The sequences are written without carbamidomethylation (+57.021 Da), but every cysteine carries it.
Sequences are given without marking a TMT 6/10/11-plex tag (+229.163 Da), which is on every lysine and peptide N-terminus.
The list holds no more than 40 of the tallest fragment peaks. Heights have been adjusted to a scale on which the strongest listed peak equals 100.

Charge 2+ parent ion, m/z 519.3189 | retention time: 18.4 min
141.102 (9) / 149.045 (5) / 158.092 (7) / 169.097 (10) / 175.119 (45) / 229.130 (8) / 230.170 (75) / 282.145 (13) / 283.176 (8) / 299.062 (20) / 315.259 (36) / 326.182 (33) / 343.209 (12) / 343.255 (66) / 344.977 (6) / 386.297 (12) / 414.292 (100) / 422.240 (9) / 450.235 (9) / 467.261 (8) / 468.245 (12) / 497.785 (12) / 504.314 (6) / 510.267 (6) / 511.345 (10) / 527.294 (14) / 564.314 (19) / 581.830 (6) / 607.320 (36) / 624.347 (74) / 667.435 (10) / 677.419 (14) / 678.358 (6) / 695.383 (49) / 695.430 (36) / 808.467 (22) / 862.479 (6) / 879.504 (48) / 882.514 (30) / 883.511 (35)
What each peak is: 175.12: y1, 343.21: y3, 527.29: y5, 624.35: y6, 695.38: y7, 343.26: b1, 414.29: b2, 511.35: b3, 695.43: b5, 158.09: y1-NH3, 229.13: y2-NH3, 326.18: y3-NH3, 510.27: y5-NH3, 607.32: y6-NH3, 678.36: y7-NH3, 677.42: b5-H2O, 315.26: a1, 386.30: a2, 667.44: a5, 141.10: int(AP-CO), 169.10: int(AP), 282.15: int(PPS), 450.24: int(PPSPA), 230.17: intact tag
Best match: LAPPSPAR (prob. 99%)
Mods: only the fixed ones; Monoisotopic mass: 1036.6232 Da; Precursor mass error: +0.0 ppm; Explained intensity: 73%; Cleavages seen: 5 of 7; Measured neutral mass: 1036.623 Da; Residues whose order the peaks leave open: P4-S5, P6-A7

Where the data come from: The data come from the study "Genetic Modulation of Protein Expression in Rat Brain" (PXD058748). Biological source: Rattus norvegicus. Sample conditions: material: whole brain. Enzyme used for proteolysis: trypsin. Setup: Orbitrap Fusion, HCD.